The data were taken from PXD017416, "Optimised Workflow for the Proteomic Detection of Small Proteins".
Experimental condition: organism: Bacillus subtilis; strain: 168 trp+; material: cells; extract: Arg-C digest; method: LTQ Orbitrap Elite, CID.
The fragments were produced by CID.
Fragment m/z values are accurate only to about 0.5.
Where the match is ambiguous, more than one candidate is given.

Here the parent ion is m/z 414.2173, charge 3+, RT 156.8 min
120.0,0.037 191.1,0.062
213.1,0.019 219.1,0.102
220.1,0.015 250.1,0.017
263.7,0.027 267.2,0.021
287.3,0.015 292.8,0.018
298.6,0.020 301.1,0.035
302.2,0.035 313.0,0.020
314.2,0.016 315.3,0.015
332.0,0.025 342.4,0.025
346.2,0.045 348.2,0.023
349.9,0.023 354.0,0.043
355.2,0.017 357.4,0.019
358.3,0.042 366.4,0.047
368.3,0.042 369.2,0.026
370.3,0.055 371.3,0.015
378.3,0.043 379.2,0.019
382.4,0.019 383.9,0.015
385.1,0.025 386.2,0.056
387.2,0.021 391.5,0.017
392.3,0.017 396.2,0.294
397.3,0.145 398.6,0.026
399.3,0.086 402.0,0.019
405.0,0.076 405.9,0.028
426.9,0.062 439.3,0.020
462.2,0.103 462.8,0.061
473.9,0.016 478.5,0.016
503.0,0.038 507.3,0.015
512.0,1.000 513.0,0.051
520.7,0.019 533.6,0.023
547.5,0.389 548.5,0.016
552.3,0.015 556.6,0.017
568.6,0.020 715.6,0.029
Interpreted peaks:
439.3: y3 +YEK
358.3: y5^2 +YL
426.9: y6^2 +H
462.2: y7^2 +A
512.0: y8^2 +V
547.5: y9^2 +A
219.1: b2 +FA
263.7: b5^2 +VAH
191.1: a2
Top hit: FAVAHYLYEK
Probability correct: 0.99
Calculated mass: 1239.6288 Da; Explained intensity: 48%; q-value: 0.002; Cleavage: one end was not made by the enzyme; Residues the ladder does not order: Y6-L7, Y8-K10